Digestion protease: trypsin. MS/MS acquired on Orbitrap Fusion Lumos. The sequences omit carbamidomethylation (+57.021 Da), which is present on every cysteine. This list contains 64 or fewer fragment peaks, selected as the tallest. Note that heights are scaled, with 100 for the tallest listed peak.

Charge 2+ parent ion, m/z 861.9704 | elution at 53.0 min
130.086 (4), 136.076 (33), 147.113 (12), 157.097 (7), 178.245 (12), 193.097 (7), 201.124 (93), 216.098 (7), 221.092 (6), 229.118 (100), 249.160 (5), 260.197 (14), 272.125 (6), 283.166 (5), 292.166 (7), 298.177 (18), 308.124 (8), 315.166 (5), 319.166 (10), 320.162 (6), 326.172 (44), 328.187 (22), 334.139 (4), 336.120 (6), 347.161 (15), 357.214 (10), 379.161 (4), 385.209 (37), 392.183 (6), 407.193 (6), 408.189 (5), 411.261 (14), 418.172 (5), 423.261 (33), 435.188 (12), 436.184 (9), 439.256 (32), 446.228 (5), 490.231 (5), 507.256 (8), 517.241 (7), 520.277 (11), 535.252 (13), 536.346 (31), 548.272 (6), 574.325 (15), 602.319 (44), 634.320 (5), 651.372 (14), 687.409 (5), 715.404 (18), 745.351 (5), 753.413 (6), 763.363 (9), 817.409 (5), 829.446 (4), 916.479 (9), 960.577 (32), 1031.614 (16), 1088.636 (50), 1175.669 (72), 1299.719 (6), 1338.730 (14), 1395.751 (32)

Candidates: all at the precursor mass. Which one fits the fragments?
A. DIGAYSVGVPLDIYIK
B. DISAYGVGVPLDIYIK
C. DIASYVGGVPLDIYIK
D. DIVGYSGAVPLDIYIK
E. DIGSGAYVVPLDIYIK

D
b and y ions matched: 8 for A, 8 for B, 8 for C, 16 for D and 8 for E.

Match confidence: 99%
Peak assignments:
130.086  y1-NH3
136.076  Imm-Y
147.113  y1
157.097  internal VG
193.097  internal GY-CO
201.124  a2
216.098  internal SGA
221.092  internal GY
229.118  b2
260.197  y2
308.124  internal GYS
315.166  internal SGAV
320.162  internal VGY
326.172  internal PLD
328.187  b3
357.214  a4
379.161  internal YSGA
385.209  b4
392.183  internal DIY
407.193  internal VGYS
423.261  y3
439.256  internal PLDI
520.277  a5
536.346  y4
548.272  b5
602.319  internal PLDIY
651.372  y5
715.404  internal PLDIYI
745.351  b8-H2O
763.363  b8
960.577  y8
1031.614  y9
1088.636  y10
1175.669  y11
1338.730  y12
1395.751  y13